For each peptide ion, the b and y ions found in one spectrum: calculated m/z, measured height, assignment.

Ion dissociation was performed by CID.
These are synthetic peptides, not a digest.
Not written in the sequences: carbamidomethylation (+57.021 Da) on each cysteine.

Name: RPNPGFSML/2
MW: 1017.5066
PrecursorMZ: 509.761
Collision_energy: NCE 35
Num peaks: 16
233.132 20 b4^2
254.161 102 b2
261.643 20 b5^2
263.142 82 y2
350.174 71 y3
368.204 153 b3
378.693 122 b7^2
444.213 999 b8^2
465.257 31 b4
497.243 31 y4
522.278 20 b5
651.317 153 y6
669.347 194 b6
756.379 245 b7
765.360 82 y7
887.419 408 b8

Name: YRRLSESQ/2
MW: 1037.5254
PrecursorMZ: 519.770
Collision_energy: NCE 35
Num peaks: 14
234.108 157 y2
295.182 14 b4^2
320.172 114 b2
338.698 200 b5^2
403.219 999 b6^2
438.238 385 y7^2
446.735 671 b7^2
450.183 43 y4
476.273 185 b3
563.267 114 y5
589.357 29 b4
719.368 114 y6
805.432 57 b6
875.469 285 y7

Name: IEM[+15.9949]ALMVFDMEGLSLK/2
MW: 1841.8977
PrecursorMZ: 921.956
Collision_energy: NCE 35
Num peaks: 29
347.229 170 y3
390.169 30 b3
460.313 40 y4
461.206 70 b4
517.334 160 y5
574.291 240 b5
646.377 110 y6
691.857 70 y12^2
705.331 270 b6
727.375 10 y13^2
777.417 140 y7
800.893 160 y14^2
804.399 460 b7
865.414 50 y15^2
892.444 440 y8
951.468 160 b8
1039.513 999 y9
1066.495 70 b9
1138.581 679 y10
1197.535 80 b10
1269.622 739 y11
1326.578 120 b11
1382.706 120 y12
1383.599 120 b12
1453.743 70 y13
1496.683 250 b13
1583.715 70 b14
1600.778 30 y14
1696.799 20 b15

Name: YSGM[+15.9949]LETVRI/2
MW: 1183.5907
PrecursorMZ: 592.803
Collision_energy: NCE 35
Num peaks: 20
251.103 200 b2
288.203 539 y2
308.124 50 b3
387.271 250 y3
439.244 50 y7^2
455.159 260 b4
467.755 130 y8^2
488.319 779 y4
511.271 110 y9^2
527.255 999 b9^2
568.244 180 b5
617.362 779 y5
697.286 190 b6
730.446 669 y6
798.334 50 b7
877.481 120 y7
897.402 170 b8
934.503 689 y8
1021.535 190 y9
1053.503 20 b9

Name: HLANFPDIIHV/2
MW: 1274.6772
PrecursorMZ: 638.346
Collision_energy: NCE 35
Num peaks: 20
251.150 420 b2
255.145 280 y2
322.187 40 b3
368.229 50 y3
436.230 60 b4
454.735 10 b8^2
481.313 150 y4
511.277 10 b9^2
569.816 10 y10^2
579.806 999 b10^2
583.299 190 b5
596.340 20 y5
693.393 250 y6
795.378 200 b7
840.461 100 y7
908.462 190 b8
954.504 160 y8
1021.547 629 b9
1025.542 689 y9
1138.625 90 y10

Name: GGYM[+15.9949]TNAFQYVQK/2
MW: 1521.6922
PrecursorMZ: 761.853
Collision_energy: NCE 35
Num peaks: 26
275.171 200 y2
278.114 80 b3
374.240 300 y3
406.719 10 y6^2
425.149 190 b4
442.237 10 y7^2
499.259 20 y8^2
526.197 90 b5
537.303 919 y4
549.783 20 y9^2
623.300 430 y10^2
640.240 100 b6
665.362 659 y5
704.832 260 y11^2
711.277 240 b7
733.343 290 y12^2
812.430 999 y6
858.345 130 b8
883.467 589 y7
986.404 370 b9
997.510 539 y8
1098.558 649 y9
1149.467 270 b10
1245.593 50 y10
1248.535 380 b11
1376.594 300 b12

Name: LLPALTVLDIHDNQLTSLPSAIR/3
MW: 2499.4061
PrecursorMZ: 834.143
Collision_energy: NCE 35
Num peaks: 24
395.265 22 b4
508.349 65 b5
543.325 999 y5
609.397 43 b6
656.409 152 y6
708.465 87 b7
726.384 109 y13^2
743.441 304 y7
772.428 782 b14^2
782.926 152 y14^2
821.549 109 b8
844.489 369 y8
879.493 152 b16^2
896.981 413 y16^2
923.009 22 b17^2
936.576 43 b9
946.515 152 y17^2
957.573 174 y9
979.552 174 b18^2
997.039 261 y18^2
1049.661 43 b10
1053.581 65 y19^2
1137.626 739 y21^2
1163.654 22 b22^2

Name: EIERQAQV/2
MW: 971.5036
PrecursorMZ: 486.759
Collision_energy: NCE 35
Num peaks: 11
243.134 10 b2
246.145 50 y2
317.182 20 y3
364.190 50 b6^2
428.220 999 b7^2
445.241 10 y4
601.342 30 y5
656.336 10 b5
727.373 50 b6
730.384 40 y6
855.432 140 b7

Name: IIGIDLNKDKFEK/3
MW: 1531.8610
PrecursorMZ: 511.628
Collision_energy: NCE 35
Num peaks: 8
227.175 80 b2
397.724 20 y6^2
568.801 30 y9^2
625.392 20 b6
653.854 999 y11^2
693.885 40 b12^2
710.396 200 y12^2
794.441 10 y6

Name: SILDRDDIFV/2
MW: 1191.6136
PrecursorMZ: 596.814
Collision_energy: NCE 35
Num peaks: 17
201.123 40 b2
265.155 480 y2
314.207 20 b3
378.239 20 y3
408.198 20 b7^2
464.740 60 b8^2
496.756 130 y8^2
538.275 839 b9^2
553.298 20 y9^2
585.336 30 b5
700.362 20 b6
764.394 10 y6
815.389 70 b7
879.421 60 y7
928.473 999 b8
992.505 190 y8
1075.542 210 b9

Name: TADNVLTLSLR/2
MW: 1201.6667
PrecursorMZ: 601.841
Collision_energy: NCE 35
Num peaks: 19
173.092 222 b2
175.119 244 y1
288.203 755 y2
375.235 44 y3
401.263 999 y7^2
402.162 155 b4
458.285 67 y8^2
488.319 266 y4
501.230 44 b5
515.798 67 y9^2
551.317 377 y10^2
589.367 133 y5
614.314 44 b6
702.451 44 y6
715.362 733 b7
801.519 22 y7
828.446 67 b8
915.562 511 y8
1028.562 466 b10

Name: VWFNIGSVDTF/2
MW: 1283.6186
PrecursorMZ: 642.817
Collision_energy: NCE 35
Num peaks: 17
267.134 40 y2
286.155 60 b2
382.161 60 y3
433.223 90 b3
481.229 40 y4
547.266 160 b4
568.261 80 y5
625.283 999 y6
660.350 539 b5
717.372 60 b6
738.367 210 y7
804.404 60 b7
852.410 130 y8
903.472 100 b8
999.478 10 y9
1018.499 50 b9
1119.547 80 b10